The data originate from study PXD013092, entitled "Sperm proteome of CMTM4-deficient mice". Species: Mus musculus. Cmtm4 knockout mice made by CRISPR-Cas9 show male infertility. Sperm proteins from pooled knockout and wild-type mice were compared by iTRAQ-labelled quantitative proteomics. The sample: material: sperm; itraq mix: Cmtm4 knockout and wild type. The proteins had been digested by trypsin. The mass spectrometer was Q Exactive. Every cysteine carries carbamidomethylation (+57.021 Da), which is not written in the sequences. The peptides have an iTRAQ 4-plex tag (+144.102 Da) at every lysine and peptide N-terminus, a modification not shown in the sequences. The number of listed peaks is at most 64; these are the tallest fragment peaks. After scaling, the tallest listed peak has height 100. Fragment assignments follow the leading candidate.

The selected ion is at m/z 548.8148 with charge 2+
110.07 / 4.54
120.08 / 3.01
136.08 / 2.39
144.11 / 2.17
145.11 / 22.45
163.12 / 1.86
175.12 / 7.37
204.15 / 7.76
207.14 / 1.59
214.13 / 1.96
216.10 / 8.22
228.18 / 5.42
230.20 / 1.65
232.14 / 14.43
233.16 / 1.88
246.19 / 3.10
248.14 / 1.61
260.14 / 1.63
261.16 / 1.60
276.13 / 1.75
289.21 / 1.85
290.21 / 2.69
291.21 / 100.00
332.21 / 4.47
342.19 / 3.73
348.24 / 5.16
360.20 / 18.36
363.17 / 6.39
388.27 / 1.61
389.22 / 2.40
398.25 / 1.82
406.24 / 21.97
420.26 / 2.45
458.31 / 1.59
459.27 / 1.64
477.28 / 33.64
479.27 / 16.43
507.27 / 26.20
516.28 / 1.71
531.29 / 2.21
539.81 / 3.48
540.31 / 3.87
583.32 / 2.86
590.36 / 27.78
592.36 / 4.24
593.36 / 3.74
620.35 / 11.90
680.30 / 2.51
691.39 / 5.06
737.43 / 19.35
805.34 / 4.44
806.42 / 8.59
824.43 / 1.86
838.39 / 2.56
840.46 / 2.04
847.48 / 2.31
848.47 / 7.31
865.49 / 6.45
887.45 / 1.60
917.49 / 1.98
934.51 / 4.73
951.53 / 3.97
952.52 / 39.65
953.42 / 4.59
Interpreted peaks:
ion	m/z
y1 +K	291.21
y2 +D	406.24
y3 +A	477.28
y4 +L	590.36
y5 +F	737.43
y6 +Q	865.49
b1 +S	232.14
b2 +Q	360.20
b3 +F	507.27
b4 +L	620.35
b5 +A	691.39
b6 +D	806.42
y2-NH3	389.22
y3-H2O	459.27
y6-H2O	847.48
y6-NH3	848.47
b2-H2O	342.19
a1	204.15
a2	332.21
a3	479.27
a4	592.36
parent-H2O²⁺	539.81
parent-NH3²⁺	540.31
internal FL-CO	233.16
internal QF-CO	248.14
internal FL	261.16
internal QF	276.13
Imm-F	120.08
tag ion	145.11
Putative IDs:
  SQFLADK	confident
PTMs: only the fixed ones; Molecular formula: C44[13C]6H81N11[15N]2O14; Precursor error: -1.6 ppm; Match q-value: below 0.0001; Protein: Meiosis-specific nuclear structural protein 1 (Mns1, Q61884); Position in protein: 417-423; Taxon: Mus musculus; Neutral mass: 1095.615 Da